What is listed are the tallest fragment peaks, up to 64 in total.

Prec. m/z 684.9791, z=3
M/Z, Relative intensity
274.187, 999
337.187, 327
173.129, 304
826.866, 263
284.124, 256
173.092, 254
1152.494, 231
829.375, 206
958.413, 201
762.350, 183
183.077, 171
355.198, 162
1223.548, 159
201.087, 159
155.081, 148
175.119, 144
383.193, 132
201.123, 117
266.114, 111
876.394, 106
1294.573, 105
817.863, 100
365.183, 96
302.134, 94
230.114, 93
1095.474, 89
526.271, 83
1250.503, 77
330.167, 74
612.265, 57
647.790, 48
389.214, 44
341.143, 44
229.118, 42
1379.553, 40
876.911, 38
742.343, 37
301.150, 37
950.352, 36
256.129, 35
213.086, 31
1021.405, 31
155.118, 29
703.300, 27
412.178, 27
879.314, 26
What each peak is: {"175.119": "y1", "274.187": "y2", "389.214": "y3", "526.271": "y4", "742.343": "y6", "829.375": "y7", "958.413": "y8", "1095.474": "y9", "1152.494": "y10", "1223.548": "y11", "612.265": "y11++", "1294.573": "y12", "647.790": "y12++", "762.350": "y14++", "826.866": "y15++", "876.394": "y16++", "201.087": "b2", "302.134": "b3", "703.300": "y13-NH3++", "817.863": "y15-H2O++", "183.077": "b2-H2O", "284.124": "b3-H2O", "383.193": "b4-H2O", "173.092": "a2", "173.129": "int. TV-CO", "201.123": "int. TV", "229.118": "int. VE", "230.114": "int. TQ", "301.150": "int. TQA", "330.167": "int. TVE"}
Proposed peptide: EATVETQAAGHESSEHDVR
Certainty: 99%
Formula: C82H129N27O35 | Theoretical neutral mass: 2051.9144 Da | Mass error: +0.5 ppm | Cleavages seen: 15 of 18 | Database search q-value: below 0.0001 | Protein match: Small ribosomal subunit protein uS17 (rpsQ, A0AAD3ZZC7) | Residues: 6-24 | Precursor neutral mass: 2051.915 Da

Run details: Derived from Microbacterium sp. Proteins separated briefly by SDS-PAGE, excised as polyacrylamide bands, trypsin-digested; peptides analysed by nanoLC-MS/MS on a Q Exactive HF with a 180-min gradient. Cleavage enzyme: trypsin. MS instrument: Q Exactive HF.